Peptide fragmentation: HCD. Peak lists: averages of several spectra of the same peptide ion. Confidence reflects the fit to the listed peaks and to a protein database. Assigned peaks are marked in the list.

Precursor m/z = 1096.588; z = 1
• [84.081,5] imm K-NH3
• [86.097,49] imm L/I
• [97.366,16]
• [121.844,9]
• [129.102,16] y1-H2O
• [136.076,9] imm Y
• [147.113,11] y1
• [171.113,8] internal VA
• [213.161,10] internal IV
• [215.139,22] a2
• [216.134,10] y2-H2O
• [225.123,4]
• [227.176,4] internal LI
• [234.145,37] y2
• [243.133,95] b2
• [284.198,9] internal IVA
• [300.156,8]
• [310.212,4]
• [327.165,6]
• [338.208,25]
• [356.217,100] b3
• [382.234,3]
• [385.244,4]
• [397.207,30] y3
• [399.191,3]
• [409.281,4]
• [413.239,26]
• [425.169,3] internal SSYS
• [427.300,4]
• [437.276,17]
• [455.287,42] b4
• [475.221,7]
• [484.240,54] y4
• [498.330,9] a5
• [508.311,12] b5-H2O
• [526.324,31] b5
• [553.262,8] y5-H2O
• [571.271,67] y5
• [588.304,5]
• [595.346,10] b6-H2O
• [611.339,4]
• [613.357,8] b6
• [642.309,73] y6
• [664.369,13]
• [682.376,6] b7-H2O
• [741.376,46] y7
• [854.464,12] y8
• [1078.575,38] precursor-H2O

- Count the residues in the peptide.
  10 residues long.

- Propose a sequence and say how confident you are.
  ELIVASSYSK
Confidence in the match: confident, 99%

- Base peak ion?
  The signal at m/z 356.217 corresponds to b3, namely the first 3 residues (ELI), charge 1+.

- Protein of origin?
  Aspartate aminotransferase (aspC, P00509), residues 237 to 246.

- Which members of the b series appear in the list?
  b2, b3, b4, b5 and b6.

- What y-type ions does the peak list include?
  y1, y2, y3, y4, y5, y6, y7 and y8.